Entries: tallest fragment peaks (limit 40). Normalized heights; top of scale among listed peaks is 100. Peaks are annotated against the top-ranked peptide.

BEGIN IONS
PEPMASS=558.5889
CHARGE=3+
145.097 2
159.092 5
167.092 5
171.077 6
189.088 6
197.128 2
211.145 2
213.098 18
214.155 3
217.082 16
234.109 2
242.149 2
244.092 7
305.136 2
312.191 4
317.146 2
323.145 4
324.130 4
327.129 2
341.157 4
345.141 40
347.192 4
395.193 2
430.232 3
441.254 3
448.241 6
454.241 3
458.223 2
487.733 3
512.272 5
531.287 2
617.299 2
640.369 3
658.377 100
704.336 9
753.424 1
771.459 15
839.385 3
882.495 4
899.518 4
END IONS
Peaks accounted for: [(213.098, "y1 +H[Carbamidomethyl]"), (341.157, "y2 +Q"), (454.241, "y3 +I"), (617.299, "y4 +Y"), (704.336, "y5 +S"), (839.385, "b8"), (323.145, "y2-H2O"), (324.130, "y2-NH3")]
What it could be:
#1 VGC[Carbamidomethyl]LHGNTMSYIQH[Carbamidomethyl] | 40%

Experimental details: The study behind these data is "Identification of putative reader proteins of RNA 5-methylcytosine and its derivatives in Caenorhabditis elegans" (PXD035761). The sample is from Caenorhabditis elegans. Recorded for this sample: material: whole worm lysate, RNA bait pulldown; time: gravid adult; medium: NGM plates with E. coli HB101. Protease: trypsin. Acquired on Q Exactive. These are deconvoluted peaks, so an ion of higher charge, the precursor included, can appear at its 1+ m/z.